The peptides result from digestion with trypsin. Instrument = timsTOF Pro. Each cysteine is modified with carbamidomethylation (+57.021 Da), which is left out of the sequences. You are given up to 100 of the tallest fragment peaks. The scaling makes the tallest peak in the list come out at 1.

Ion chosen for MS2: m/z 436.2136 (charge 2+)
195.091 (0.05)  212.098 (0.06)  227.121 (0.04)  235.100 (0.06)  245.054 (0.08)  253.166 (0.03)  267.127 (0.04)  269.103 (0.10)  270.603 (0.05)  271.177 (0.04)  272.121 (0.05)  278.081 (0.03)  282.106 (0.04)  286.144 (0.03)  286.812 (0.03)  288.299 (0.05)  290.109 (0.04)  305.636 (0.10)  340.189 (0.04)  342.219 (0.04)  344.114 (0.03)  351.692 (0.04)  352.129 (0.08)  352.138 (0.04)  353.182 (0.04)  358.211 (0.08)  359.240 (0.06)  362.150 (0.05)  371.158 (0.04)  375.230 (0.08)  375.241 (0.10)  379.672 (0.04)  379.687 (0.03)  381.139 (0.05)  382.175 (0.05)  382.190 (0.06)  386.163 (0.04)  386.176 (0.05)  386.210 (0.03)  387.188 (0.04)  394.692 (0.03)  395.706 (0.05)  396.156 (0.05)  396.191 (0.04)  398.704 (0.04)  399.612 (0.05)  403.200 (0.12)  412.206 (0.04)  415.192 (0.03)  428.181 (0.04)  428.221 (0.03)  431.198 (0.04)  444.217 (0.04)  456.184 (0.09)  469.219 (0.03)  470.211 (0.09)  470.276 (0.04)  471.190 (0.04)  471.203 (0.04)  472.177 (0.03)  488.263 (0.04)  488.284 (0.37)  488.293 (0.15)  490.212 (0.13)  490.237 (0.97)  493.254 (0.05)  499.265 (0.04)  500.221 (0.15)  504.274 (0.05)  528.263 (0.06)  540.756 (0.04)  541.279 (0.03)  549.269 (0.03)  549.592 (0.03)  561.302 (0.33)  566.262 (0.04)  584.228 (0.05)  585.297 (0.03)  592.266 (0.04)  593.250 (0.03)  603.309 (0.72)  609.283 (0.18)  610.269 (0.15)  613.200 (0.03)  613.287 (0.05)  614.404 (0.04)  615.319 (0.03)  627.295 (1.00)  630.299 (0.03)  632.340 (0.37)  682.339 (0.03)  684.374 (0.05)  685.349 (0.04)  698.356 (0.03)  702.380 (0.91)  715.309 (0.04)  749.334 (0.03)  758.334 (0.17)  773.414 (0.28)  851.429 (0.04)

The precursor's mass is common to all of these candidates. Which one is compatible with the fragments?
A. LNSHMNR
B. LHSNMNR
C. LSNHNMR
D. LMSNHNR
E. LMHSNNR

LMHSNNR, listed as E. Tally of matched b and y ions: 2 for A, 2 for B, 3 for C, 3 for D and 7 for E.

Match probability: 85%
Fragment ions: 627.295: y5, 490.237: y4, 609.283: y5-H2O, 758.334: y6, 610.269: y5-NH3, 403.200: y3, 305.636: y5-NH3(2+), 382.190: b3, 386.176: y3-NH3, 227.121: b2-H2O, 371.158: y6-NH3(2+), 379.672: y6(2+), 469.219: b4